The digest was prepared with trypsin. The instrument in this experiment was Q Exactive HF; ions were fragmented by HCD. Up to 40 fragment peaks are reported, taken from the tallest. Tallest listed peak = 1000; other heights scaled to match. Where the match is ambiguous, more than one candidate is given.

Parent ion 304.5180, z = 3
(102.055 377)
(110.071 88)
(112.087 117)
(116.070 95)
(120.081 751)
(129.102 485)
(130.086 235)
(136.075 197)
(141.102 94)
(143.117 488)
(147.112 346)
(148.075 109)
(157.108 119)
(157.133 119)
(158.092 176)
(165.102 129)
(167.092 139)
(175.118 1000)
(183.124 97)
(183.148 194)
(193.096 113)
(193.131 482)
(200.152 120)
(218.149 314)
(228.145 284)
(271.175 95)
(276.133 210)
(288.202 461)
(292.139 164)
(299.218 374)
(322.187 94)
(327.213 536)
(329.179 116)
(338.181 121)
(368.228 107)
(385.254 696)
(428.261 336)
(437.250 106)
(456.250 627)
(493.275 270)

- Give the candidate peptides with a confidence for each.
  RAVEAPLR (prob. 0.99)

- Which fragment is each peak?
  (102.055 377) imm. E
(110.071 88) ?
(112.087 117) imm. R-NH3
(116.070 95) ?
(120.081 751) ?
(129.102 485) ?
(130.086 235) ?
(136.075 197) ?
(141.102 94) ?
(143.117 488) ?
(147.112 346) ?
(148.075 109) ?
(157.108 119) y(1)-H2O
(157.133 119) ?
(158.092 176) y(1)-NH3
(165.102 129) ?
(167.092 139) ?
(175.118 1000) y(1)
(183.124 97) ?
(183.148 194) ?
(193.096 113) ?
(193.131 482) y(3)^2
(200.152 120) a(2)
(218.149 314) ?
(228.145 284) b(2)
(271.175 95) y(2)-NH3
(276.133 210) ?
(288.202 461) y(2)
(292.139 164) ?
(299.218 374) a(3)
(322.187 94) ?
(327.213 536) b(3)
(329.179 116) ?
(338.181 121) ?
(368.228 107) y(3)-NH3
(385.254 696) y(3)
(428.261 336) a(4)
(437.250 106) ?
(456.250 627) b(4)
(493.275 270) ?